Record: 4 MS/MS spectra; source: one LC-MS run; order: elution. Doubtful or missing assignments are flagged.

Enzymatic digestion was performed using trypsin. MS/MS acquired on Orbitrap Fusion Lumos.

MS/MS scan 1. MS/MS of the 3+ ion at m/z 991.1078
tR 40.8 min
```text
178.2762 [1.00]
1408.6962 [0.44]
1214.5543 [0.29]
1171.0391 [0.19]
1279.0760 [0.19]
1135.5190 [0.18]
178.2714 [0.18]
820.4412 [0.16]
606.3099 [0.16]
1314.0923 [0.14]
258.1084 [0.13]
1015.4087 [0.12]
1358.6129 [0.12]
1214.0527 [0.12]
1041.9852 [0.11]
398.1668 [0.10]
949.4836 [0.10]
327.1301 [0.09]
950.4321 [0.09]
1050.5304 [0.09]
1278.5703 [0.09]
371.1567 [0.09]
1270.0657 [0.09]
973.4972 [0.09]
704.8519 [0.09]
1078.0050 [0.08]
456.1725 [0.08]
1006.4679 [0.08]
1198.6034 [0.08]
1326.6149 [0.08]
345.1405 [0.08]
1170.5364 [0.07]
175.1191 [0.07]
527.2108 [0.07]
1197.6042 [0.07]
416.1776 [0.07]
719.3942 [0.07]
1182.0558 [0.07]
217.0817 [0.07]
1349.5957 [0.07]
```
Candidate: GAESAESADAAIM[+15.9949]NNDPNFTETIDESKK
Assignment confidence: 99%
Mods: oxidation on M13 | Chemical formula: C121H191N33O52S | Monoisotopic mass: 2970.3037 Da | Precursor mass error: -0.7 ppm | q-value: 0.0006
Assignments:
| m/z | ion |
|---|---|
| 606.31 | y5 |
| 719.39 | y6 |
| 820.44 | y7 |
| 949.48 | y8 |
| 1050.53 | y9 |
| 1197.60 | y10 |
| 1408.70 | y12 |
| 704.85 | y12 2+ |
| 1006.47 | y17 2+ |
| 1041.99 | y18 2+ |
| 1170.54 | y21 2+ |
| 1214.05 | y22 2+ |
| 1278.57 | y23 2+ |
| 1314.09 | y24 2+ |
| 258.11 | b3 |
| 345.14 | b4 |
| 416.18 | b5 |
| 1182.06 | y22-CH4SO 2+ |
| 1270.07 | y23-NH3 2+ |
| 327.13 | b4-H2O |
| 398.17 | b5-H2O |
| 527.21 | b6-H2O |
| 217.08 | internal ES |
| 1171.04 | y21 2+ 13C |
| 1198.60 | y10 13C |
| 1214.55 | y22 2+ 13C |
| 1279.08 | y23 2+ 13C |

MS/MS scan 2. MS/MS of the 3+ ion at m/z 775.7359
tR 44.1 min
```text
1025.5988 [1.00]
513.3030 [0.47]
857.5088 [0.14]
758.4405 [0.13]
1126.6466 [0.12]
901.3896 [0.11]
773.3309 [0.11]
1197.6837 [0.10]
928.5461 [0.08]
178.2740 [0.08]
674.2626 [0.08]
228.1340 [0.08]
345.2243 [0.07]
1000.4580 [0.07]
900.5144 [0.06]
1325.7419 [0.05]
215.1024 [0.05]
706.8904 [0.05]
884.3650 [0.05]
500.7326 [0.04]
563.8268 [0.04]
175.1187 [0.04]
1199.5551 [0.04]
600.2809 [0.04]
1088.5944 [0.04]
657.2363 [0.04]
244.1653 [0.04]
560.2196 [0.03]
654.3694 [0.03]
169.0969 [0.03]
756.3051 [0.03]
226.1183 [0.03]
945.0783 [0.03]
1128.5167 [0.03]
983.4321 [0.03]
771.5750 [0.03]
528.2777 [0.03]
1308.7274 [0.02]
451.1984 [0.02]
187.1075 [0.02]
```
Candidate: none found

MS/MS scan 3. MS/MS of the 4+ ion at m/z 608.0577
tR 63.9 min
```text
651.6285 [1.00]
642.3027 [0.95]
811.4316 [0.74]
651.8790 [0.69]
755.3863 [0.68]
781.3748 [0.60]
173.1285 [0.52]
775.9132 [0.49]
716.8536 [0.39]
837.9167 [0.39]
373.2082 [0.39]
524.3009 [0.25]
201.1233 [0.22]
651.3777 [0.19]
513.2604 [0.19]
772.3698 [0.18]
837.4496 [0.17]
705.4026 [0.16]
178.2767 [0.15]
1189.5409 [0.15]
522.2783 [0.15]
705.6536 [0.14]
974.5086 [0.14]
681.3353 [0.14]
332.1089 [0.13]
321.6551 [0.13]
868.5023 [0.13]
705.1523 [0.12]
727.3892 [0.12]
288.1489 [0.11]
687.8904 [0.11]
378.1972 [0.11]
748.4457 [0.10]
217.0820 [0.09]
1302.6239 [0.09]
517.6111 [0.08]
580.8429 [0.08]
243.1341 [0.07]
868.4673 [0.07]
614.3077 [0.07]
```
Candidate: RMPQELIEASNWHGFFLPEK
Assignment confidence: 99%
Mods: none | Chemical formula: C112H165N29O30S | Monoisotopic mass: 2428.1998 Da | Precursor mass error: +0.8 ppm | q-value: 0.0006
Assignments:
| m/z | ion |
|---|---|
| 373.21 | y3 |
| 837.45 | y7 |
| 974.51 | y8 |
| 681.34 | y11 2+ |
| 716.85 | y12 2+ |
| 781.37 | y13 2+ |
| 837.92 | y14 2+ |
| 288.15 | b2 |
| 513.26 | b4 |
| 642.30 | b5 |
| 321.66 | b5 2+ |
| 755.39 | b6 |
| 378.20 | b6 2+ |
| 868.47 | b7 |
| 772.37 | y13-H2O 2+ |
| 614.31 | a5 |
| 727.39 | a6 |
| 243.13 | internal EL |

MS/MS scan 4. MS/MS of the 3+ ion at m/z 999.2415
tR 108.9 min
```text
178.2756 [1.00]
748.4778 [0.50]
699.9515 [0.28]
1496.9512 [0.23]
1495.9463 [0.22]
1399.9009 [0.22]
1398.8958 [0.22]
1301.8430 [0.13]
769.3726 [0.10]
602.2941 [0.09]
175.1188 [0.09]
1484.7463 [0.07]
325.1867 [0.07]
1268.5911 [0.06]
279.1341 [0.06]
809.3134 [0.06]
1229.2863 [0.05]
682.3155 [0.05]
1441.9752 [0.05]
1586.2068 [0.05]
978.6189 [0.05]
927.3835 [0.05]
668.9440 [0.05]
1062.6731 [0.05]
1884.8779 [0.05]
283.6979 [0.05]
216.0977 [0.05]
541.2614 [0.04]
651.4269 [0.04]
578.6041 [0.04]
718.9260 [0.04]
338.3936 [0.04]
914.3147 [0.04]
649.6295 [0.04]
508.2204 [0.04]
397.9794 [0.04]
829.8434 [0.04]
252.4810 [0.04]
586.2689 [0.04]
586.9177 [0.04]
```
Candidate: no reliable match